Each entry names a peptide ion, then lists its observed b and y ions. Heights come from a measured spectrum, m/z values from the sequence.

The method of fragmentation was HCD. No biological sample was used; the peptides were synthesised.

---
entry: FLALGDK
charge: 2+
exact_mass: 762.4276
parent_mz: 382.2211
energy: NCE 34
masses: [147.113, 261.160, 262.140, 319.161, 432.245, 503.282, 616.366]
heights: [531, 204, 350, 999, 529, 967, 326]
annotation: ["y1", "b2", "y2", "y3", "y4", "y5", "y6"]

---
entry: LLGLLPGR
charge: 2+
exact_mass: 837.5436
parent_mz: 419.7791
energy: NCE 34
masses: [175.119, 227.175, 284.197, 329.193, 442.277, 555.361, 612.383, 725.467]
heights: [965, 235, 122, 280, 242, 378, 999, 304]
annotation: ["y1", "b2", "b3", "y3", "y4", "y5", "y6", "y7"]

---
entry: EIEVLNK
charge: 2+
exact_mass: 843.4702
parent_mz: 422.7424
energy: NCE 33
masses: [147.113, 243.134, 261.156, 372.177, 374.240, 473.308, 584.329, 602.351]
heights: [488, 206, 999, 63, 748, 312, 252, 502]
annotation: ["y1", "b2", "y2", "b3", "y3", "y4", "b5", "y5"]

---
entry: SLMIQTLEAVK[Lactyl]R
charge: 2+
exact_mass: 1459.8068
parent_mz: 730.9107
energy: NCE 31
masses: [175.119, 201.123, 332.164, 375.235, 394.237, 444.761, 445.248, 474.303, 508.790, 545.341, 565.332, 573.307, 674.383, 687.395, 787.467, 888.515, 916.481, 987.518, 1016.573, 1129.658, 1260.698]
heights: [265, 999, 784, 212, 22, 4, 116, 140, 5, 367, 13, 16, 497, 9, 408, 907, 11, 11, 883, 373, 133]
annotation: ["y1", "b2", "b3", "y2", "y6++", "y7++", "b4", "y3", "y8++", "y4", "y9++", "b5", "y5", "y11++", "y6", "y7", "b8", "b9", "y8", "y9", "y10"]

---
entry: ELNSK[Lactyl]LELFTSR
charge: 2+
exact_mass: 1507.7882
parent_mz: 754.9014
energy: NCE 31
masses: [175.119, 243.134, 262.151, 357.177, 363.199, 444.209, 500.271, 510.267, 573.806, 623.351, 633.838, 644.325, 690.380, 752.394, 757.409, 865.478, 999.536, 1065.594, 1146.604, 1152.626, 1266.669]
heights: [476, 311, 118, 185, 367, 38, 301, 445, 177, 265, 52, 85, 38, 955, 21, 999, 42, 272, 469, 379, 257]
annotation: ["y1", "b2", "y2", "b3", "y3", "b4", "b8++", "y4", "b9++", "y5", "y10++", "b5", "y11++", "y6", "b6", "y7", "b8", "y8", "b9", "y9", "y10"]

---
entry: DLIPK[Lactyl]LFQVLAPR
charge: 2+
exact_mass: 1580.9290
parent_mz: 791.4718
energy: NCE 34
masses: [175.119, 229.118, 272.172, 342.202, 343.209, 456.293, 555.361, 572.348, 620.874, 683.420, 830.488, 943.572, 1143.688, 1240.741]
heights: [84, 324, 120, 27, 117, 83, 58, 15, 310, 115, 282, 387, 127, 999]
annotation: ["y1", "b2", "y2", "b3", "y3", "y4", "y5", "y9++", "y10++", "y6", "y7", "y8", "y9", "y10"]

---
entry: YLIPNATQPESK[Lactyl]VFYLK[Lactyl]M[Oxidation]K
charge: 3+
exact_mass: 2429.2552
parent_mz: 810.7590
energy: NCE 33
masses: [147.113, 277.155, 294.148, 385.709, 390.239, 459.244, 494.264, 601.334, 607.348, 672.372, 757.398, 765.400, 770.412, 773.419, 901.478, 917.480, 1016.549, 1021.019, 1127.573, 1214.605, 1216.665, 1303.697, 1414.721, 1432.739, 1513.790, 1529.792]
heights: [81, 999, 286, 14, 82, 18, 324, 32, 270, 51, 19, 87, 403, 50, 231, 655, 254, 29, 57, 67, 48, 156, 31, 30, 26, 147]
annotation: ["y1", "b2", "y2", "y5++", "b3", "y6++", "y3", "b5", "y4", "b6", "b13++", "y11++", "y5", "b7", "b8", "y6", "y7", "y16++", "b10", "b11", "y8", "y9", "b12", "y10", "b13", "y11"]

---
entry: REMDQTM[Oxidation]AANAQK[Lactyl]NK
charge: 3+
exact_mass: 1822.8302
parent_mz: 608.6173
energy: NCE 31
masses: [147.113, 261.156, 286.151, 381.166, 387.709, 417.191, 423.227, 454.684, 461.272, 490.202, 532.218, 582.742, 582.788, 589.330, 618.261, 660.367, 682.290, 761.325, 774.410, 845.448, 908.360, 916.485, 979.397, 1050.434, 1063.520, 1363.573]
heights: [999, 143, 74, 60, 23, 203, 22, 26, 94, 223, 352, 63, 34, 141, 12, 867, 77, 314, 651, 440, 245, 399, 183, 68, 31, 7]
annotation: ["y1", "y2", "b2", "b6++", "y6++", "b3", "y7++", "b7++", "y3", "b8++", "b4", "b10++", "y10++", "y4", "b11++", "y5", "b12++", "b6", "y6", "y7", "b7", "y8", "b8", "b9", "y9", "b12"]

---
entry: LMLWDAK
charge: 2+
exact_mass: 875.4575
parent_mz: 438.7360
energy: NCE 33
masses: [147.113, 218.150, 245.132, 333.177, 519.256, 632.340, 763.381]
heights: [999, 799, 311, 626, 575, 756, 333]
annotation: ["y1", "y2", "b2", "y3", "y4", "y5", "y6"]